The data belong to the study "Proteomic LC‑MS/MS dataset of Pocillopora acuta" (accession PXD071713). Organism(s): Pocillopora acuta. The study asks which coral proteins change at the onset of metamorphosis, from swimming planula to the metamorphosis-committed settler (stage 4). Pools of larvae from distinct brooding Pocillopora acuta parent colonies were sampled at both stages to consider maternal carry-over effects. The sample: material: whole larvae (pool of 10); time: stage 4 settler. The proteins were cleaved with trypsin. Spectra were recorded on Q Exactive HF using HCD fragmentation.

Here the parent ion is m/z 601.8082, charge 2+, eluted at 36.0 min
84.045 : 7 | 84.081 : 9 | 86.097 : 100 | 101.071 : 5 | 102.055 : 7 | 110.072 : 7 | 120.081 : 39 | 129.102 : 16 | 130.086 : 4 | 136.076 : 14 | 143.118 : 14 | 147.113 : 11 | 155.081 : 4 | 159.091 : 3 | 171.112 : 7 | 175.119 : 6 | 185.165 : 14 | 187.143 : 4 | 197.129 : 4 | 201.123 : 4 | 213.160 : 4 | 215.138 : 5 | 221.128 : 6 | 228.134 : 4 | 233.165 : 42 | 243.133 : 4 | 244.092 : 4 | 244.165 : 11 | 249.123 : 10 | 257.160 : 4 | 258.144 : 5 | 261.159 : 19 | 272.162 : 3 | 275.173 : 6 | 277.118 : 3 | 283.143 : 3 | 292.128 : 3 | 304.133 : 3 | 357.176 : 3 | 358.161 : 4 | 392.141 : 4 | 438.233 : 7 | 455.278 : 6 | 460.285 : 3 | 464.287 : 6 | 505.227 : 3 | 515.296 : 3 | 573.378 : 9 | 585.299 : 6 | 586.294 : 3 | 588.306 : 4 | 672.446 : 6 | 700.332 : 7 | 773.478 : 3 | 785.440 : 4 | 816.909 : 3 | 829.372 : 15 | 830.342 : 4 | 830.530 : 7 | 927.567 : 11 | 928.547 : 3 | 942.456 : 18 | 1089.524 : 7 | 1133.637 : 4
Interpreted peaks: 86.097 immonium L/I, 233.165 a2, 120.081 immonium F, 261.159 b2, 942.456 y7, 129.102 y1-H2O, 829.372 y6, 136.076 immonium Y, 147.113 y1, 84.081 immonium K-NH3, 700.332 y5, 1089.524 y8, 102.055 immonium E, 84.045 immonium E-H2O, 438.233 y3, 585.299 y4, 275.173 y2, 215.138 IE-CO internal, 258.144 y2-NH3, 101.071 immonium Q, 130.086 y1-NH3, 358.161 IED internal, 392.141 EDF internal, 257.160 y2-H2O, 243.133 IE internal, 505.227 FIED internal, 292.128 YQ internal
Best candidate: IFIEDFYQK (firm)
Elemental formula: C59H83N11O16; Precursor mass error: -0.1 ppm; Cleavages seen: 8 of 8; Measured neutral mass: 1201.602 Da